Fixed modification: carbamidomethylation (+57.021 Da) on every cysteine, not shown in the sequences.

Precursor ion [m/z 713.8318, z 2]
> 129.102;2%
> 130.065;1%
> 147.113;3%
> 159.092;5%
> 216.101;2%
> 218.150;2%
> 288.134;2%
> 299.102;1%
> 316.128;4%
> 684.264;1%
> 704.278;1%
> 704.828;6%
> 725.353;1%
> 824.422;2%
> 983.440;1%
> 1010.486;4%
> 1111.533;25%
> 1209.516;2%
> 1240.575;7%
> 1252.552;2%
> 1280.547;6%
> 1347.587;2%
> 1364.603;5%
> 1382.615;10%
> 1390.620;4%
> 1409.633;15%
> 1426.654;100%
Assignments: nothing assigned
Candidate: no peptide assigned

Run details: The sample analysed here came from Homo sapiens. Recorded for this sample: strain: Jurkat T cells with Raji B cells; material: cell lysate; extract: Strep-Tactin affinity purification of PD-1 complexes. Peptides were generated by digestion with trypsin. Instrument: Orbitrap Fusion Lumos. The software merged each recognised isotope cluster into one peak at charge 1.